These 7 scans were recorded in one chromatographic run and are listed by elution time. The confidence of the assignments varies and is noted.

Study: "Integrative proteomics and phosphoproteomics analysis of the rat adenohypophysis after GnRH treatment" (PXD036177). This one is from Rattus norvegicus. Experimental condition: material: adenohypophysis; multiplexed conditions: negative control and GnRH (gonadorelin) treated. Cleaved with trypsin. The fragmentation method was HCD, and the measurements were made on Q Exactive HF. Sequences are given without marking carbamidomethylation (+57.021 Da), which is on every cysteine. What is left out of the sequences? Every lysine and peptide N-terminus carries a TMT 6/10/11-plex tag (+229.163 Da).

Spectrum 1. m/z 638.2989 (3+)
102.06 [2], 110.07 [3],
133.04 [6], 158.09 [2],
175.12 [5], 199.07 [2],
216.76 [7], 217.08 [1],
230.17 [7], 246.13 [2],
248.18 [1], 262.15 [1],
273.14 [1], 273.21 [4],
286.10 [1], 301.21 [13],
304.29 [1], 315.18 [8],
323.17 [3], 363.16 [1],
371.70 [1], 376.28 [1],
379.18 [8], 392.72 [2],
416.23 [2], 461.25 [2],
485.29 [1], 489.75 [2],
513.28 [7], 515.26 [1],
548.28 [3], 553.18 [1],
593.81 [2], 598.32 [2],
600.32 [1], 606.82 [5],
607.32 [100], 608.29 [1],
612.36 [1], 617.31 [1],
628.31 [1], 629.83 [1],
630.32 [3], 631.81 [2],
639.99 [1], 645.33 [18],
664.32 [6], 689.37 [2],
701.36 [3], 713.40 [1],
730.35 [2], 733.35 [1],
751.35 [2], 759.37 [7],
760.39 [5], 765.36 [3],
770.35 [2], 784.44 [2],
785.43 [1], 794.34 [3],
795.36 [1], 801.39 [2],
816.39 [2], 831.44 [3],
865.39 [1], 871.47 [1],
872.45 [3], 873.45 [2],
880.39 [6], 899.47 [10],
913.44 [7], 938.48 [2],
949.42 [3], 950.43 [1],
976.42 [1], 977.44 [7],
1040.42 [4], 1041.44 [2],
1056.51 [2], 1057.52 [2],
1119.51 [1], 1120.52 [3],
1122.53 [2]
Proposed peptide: M(ox)TGESECLNPSAQSR isolated at M+1
Match confidence: 99%
From protein: STE20-like serine/threonine-protein kinase (Slk, O08815); Position in protein: 1174-1188; Species: Rattus norvegicus; Observed mass: 1911.875 Da (M+1 peak); Order not shown by the fragments: M1-E4, A12-Q13
Marked peaks: 645.33 = y6; 759.37 = y7; 230.17 = whole tag; 880.39 = b6; 133.04 = imm C(cam); 664.32 = b4; 175.12 = y1; 1040.42 = b7; 872.45 = y8; 548.28 = y5; 323.17 = y6²⁺; 816.39 = b6-CH4SO; 102.06 = imm E; 751.35 = b5; 461.25 = y4; 158.09 = y1-NH3; 733.35 = b5-H2O; 262.15 = y2; 628.31 = y6-NH3; 976.42 = b7-CH4SO; 600.32 = b4-CH4SO

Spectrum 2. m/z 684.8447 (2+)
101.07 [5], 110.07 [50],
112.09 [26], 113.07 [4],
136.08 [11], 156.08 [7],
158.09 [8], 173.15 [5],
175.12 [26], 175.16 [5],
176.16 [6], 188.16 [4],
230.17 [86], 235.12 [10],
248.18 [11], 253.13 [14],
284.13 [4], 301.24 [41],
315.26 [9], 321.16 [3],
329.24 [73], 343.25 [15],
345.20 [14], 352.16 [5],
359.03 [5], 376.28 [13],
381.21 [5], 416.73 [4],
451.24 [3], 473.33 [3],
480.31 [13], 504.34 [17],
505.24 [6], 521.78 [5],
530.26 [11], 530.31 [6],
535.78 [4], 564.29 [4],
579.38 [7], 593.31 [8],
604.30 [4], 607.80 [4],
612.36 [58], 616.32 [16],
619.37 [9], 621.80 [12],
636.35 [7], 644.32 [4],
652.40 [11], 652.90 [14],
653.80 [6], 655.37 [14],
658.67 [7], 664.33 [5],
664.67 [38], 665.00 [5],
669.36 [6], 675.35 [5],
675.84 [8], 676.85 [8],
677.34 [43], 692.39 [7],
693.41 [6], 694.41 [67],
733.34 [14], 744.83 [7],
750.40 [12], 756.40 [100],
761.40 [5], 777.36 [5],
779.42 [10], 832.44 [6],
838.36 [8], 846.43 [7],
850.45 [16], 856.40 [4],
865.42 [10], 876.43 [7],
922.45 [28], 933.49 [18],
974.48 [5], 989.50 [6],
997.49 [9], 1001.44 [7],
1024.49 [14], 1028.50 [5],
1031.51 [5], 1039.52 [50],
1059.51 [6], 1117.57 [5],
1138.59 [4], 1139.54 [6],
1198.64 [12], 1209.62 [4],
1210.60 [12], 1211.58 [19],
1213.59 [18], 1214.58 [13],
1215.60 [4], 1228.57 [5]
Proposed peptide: DAGMQ(deam)LQGYR
Match confidence: 80%
Observed mass: 1367.675 Da
Marked peaks: 230.17 = whole tag; 175.12 = y1; 112.09 = imm R-NH3; 345.20 = b1; 1024.49 = y9; 733.34 = b5; 136.08 = imm Y; 158.09 = y1-NH3; 675.84 = p-H2O²⁺; 636.35 = y5; 846.43 = b6; 101.07 = imm Q; 974.48 = b7; 1031.51 = b8; 604.30 = b4; 321.16 = y2-NH3

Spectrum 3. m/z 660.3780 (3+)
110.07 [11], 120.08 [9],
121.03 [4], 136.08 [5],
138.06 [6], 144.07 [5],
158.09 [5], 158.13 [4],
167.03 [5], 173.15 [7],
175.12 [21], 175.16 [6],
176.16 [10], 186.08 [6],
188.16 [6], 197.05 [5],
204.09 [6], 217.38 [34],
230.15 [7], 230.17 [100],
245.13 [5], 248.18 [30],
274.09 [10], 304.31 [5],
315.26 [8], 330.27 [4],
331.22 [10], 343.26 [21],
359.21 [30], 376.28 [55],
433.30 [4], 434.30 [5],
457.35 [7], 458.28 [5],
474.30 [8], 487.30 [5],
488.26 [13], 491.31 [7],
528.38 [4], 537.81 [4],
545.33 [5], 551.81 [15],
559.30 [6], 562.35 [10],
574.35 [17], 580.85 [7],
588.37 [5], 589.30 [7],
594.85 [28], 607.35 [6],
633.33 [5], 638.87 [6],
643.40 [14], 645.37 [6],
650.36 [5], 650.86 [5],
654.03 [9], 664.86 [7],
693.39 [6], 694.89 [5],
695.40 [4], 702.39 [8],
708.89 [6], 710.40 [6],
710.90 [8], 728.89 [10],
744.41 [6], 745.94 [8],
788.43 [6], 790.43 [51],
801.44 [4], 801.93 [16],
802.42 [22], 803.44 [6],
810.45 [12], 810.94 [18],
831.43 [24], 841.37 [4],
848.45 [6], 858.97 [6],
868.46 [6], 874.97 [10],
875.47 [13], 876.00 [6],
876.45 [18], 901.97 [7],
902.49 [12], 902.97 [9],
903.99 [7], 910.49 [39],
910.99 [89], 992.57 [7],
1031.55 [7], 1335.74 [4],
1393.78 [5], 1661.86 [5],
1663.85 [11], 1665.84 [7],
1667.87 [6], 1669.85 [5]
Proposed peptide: EETLEKPMADK isolated at M+1
Match confidence: 99%
From protein: MAP7 domain-containing protein 2 (Map7d2, D4A4L4); Position in protein: 383-393; Species: Rattus norvegicus; Observed mass: 1978.112 Da (M+1 peak); Order not shown by the fragments: none
Marked peaks: 230.17 = whole tag; 376.28 = y1; 790.43 = y5; 359.21 = b1; 594.85 = b6²⁺; 831.43 = b5; 574.35 = y6²⁺; 801.93 = b10²⁺; 488.26 = b2; 810.45 = y10²⁺; 331.22 = a1; 562.35 = y3; 745.94 = y9²⁺; 702.39 = b4; 589.30 = b3; 491.31 = y2; 693.39 = y4; 803.44 = a5; 638.87 = y7²⁺; 708.89 = b8²⁺; 744.41 = b9²⁺

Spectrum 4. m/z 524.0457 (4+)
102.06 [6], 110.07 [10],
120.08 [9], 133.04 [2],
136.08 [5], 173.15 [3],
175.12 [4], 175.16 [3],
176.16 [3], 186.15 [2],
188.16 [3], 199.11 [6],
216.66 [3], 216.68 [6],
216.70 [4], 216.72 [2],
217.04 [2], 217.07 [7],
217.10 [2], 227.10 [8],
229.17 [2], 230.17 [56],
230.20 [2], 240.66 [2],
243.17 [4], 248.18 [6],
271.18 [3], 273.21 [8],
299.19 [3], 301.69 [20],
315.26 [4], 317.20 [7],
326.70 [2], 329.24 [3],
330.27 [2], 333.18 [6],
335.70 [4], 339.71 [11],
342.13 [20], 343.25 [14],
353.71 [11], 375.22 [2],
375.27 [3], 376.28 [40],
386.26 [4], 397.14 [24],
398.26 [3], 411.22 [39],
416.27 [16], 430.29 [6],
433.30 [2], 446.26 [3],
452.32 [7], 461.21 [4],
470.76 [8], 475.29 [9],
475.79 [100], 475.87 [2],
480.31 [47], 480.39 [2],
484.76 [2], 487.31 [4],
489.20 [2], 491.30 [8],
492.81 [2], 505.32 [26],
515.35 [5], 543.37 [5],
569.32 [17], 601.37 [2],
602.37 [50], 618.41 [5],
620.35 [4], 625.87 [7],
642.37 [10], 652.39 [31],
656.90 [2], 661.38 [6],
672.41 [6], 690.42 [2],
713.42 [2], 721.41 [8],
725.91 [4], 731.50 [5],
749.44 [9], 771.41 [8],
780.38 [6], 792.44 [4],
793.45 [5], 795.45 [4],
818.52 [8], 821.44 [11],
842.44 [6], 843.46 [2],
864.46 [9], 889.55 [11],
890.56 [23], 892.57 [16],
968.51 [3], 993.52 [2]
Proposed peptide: VSPEEAIKCEDK isolated at M+1
Match confidence: 99%
From protein: Eukaryotic translation initiation factor 2 subunit 1 (Eif2s1, P68101); Position in protein: 90-101; Species: Rattus norvegicus; Observed mass: 2092.154 Da (M+1 peak); Order not shown by the fragments: P3-E4
Marked peaks: 230.17 = whole tag; 376.28 = y1; 652.39 = y7-H2O²⁺; 569.32 = y5²⁺; 416.27 = b2; 642.37 = b4; 491.30 = y2; 771.41 = b5; 625.87 = y6²⁺; 661.38 = y7²⁺; 102.06 = imm E; 780.38 = y4; 842.44 = b6; 620.35 = y3; 725.91 = y8²⁺; 792.44 = b10-H2O²⁺; 398.26 = b2-H2O; 329.24 = b1; 133.04 = imm C(cam); 656.90 = b8²⁺

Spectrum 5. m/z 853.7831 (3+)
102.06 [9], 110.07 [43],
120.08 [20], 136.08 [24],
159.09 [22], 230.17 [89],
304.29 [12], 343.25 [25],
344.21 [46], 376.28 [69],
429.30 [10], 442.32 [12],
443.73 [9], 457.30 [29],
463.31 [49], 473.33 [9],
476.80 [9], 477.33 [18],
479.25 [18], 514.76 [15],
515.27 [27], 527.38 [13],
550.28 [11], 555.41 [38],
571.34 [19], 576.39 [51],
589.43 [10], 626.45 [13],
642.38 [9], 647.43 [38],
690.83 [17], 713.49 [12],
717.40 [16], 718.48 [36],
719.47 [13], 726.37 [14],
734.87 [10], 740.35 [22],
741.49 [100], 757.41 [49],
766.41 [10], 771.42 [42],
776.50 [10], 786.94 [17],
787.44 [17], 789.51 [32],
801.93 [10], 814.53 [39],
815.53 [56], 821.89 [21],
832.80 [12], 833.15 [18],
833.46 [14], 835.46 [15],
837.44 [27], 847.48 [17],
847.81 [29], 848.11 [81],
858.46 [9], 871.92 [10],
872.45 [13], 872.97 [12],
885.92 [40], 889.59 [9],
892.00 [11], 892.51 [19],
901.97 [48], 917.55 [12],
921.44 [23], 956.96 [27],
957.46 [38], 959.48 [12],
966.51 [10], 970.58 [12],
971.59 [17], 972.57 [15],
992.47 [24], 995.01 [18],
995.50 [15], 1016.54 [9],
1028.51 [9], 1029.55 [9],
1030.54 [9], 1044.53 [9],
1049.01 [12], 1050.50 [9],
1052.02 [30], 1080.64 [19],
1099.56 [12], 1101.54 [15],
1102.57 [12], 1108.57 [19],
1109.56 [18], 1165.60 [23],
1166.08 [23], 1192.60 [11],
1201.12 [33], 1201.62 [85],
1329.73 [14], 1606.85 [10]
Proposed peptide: no reliable match
Observed mass: 2558.327 Da

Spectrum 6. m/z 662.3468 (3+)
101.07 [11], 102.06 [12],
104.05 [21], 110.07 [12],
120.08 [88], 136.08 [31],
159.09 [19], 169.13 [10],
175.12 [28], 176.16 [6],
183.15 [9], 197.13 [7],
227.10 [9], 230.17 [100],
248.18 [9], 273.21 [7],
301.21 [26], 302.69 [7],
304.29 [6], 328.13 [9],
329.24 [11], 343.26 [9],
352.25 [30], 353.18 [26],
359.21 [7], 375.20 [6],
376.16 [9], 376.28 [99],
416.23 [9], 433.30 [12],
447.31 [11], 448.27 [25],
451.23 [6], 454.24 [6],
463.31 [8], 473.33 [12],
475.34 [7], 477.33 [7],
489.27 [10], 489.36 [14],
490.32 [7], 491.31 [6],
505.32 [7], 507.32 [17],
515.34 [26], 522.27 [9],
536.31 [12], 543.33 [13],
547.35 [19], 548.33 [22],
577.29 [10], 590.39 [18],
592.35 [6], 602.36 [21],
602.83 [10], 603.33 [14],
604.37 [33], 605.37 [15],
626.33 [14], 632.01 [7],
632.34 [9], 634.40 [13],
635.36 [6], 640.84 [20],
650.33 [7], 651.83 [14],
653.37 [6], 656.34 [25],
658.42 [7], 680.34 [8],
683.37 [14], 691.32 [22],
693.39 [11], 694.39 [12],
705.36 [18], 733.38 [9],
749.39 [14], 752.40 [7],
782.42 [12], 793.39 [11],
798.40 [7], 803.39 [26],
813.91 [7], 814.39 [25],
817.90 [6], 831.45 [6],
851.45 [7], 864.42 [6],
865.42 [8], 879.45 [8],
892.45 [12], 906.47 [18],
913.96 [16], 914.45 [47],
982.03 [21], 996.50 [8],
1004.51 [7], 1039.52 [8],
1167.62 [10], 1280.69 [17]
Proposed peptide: FINMNGLMDDPMK isolated at M+1
Match confidence: 35%
Observed mass: 1984.019 Da (M+1 peak)
Marked peaks: 230.17 = whole tag; 376.28 = y1; 120.08 = imm F; 604.37 = b3; 656.34 = p-NH3³⁺; 104.05 = imm M; 906.47 = b6; 507.32 = y2; 490.32 = b2; 302.69 = y3²⁺; 831.45 = b5-H2O

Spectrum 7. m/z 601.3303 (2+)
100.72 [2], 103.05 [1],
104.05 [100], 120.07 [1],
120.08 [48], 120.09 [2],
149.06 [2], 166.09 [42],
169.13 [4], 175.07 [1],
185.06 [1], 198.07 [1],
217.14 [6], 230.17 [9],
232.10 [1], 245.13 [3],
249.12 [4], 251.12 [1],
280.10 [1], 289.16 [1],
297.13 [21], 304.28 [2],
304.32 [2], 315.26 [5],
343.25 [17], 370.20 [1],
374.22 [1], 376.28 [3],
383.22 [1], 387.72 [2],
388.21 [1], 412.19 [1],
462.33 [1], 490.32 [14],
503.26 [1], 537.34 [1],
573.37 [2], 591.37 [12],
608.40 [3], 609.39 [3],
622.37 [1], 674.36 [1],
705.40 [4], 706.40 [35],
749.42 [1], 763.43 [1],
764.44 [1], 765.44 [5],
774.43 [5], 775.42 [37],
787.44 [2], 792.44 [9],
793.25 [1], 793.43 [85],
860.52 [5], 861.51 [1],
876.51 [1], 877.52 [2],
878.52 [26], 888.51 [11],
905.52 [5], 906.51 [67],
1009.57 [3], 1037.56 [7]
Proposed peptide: IFTNSLMF
Match confidence: 99%
From protein: Somatotropin (Gh1, P01244); Position in protein: 121-128; Species: Rattus norvegicus; Observed mass: 1200.646 Da; Order not shown by the fragments: N4-S5
Marked peaks: 104.05 = imm M; 120.08 = imm F; 166.09 = y1; 775.42 = b5-NH3; 297.13 = y2; 343.25 = b1; 490.32 = b2; 591.37 = b3; 888.51 = b6-NH3; 792.44 = b5; 230.17 = whole tag; 217.14 = LM-CO internal; 774.43 = b5-H2O; 315.26 = a1; 249.12 = FT internal; 245.13 = LM internal; 573.37 = b3-H2O; 462.33 = a2